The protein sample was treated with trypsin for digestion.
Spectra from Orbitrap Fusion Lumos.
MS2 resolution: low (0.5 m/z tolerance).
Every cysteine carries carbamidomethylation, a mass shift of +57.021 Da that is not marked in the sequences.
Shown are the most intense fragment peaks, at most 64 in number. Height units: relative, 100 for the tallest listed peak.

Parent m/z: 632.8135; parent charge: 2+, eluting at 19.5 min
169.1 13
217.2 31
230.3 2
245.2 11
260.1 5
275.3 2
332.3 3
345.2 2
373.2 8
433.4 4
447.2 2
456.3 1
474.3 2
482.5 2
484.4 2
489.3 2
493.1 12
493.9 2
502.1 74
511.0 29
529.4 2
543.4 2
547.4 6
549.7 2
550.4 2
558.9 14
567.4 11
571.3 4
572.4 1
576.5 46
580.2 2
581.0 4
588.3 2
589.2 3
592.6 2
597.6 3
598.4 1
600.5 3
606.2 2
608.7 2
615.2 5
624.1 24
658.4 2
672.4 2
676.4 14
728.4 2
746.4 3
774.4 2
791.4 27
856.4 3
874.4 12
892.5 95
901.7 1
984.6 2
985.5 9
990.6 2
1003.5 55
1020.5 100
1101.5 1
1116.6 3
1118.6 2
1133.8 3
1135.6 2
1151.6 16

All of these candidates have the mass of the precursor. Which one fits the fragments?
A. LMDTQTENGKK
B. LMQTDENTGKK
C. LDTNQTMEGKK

Option B.

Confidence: almost certain, 99%
Peak identities: 217.2 is a2+; 245.2 is b2+; 332.3 is y3+; 345.2 is a3+; 373.2 is b3+; 433.4 is y4+; 474.3 is b4+; 502.1 is y9-H2O++; 511.0 is y9++; 547.4 is y5+; 567.4 is y10-H2O++; 571.3 is b5-H2O+; 576.5 is y10++; 589.2 is b5+; 624.1 is prec-H2O++; 658.4 is y6-H2O+; 676.4 is y6+; 774.4 is y7-NH3+; 791.4 is y7+; 874.4 is y8-H2O+; 892.5 is y8+; 1003.5 is y9-NH3+; 1020.5 is y9+; 1151.6 is y10+